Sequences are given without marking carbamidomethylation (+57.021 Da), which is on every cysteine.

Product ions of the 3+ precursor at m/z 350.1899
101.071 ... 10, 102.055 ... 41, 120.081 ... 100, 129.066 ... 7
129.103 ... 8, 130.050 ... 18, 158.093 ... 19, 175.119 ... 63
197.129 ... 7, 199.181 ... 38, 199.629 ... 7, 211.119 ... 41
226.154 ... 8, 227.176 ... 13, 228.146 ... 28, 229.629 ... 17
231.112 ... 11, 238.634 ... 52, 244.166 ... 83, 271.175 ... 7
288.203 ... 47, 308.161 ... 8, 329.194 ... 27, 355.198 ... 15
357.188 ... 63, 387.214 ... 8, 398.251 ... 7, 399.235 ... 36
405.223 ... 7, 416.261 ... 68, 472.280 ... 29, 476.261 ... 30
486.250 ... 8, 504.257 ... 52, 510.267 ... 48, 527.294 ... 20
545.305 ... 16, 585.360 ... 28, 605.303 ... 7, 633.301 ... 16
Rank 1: AREFEQLR (0.99)
PTMs: none | Monoisotopic mass: 1047.5461 Da | Precursor mass error: +1.6 ppm | Share of listed intensity explained: 63% | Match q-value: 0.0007 | Precursor neutral mass: 1047.548 Da
Fragment annotation:
ion	m/z
Imm-Q	101.071
Imm-E	102.055
Imm-F	120.081
y1-NH3	158.093
y1	175.119
b2-NH3	211.119
b2	228.146
y2-NH3	271.175
y2	288.203
a3	329.194
b3	357.188
y3-H2O	398.251
y3-NH3	399.235
y3	416.261
a4	476.261
b4-H2O	486.250
b4	504.257
y4-H2O	527.294
y4	545.305
a5	605.303
b5	633.301

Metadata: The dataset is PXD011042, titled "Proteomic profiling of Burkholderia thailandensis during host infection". The study covers Homo sapiens and Burkholderia thailandensis. Recorded for this sample: extract: total lysate (input); fraction: gel band 9. The protein sample was treated with trypsin for digestion. Acquisition instrument: Q Exactive.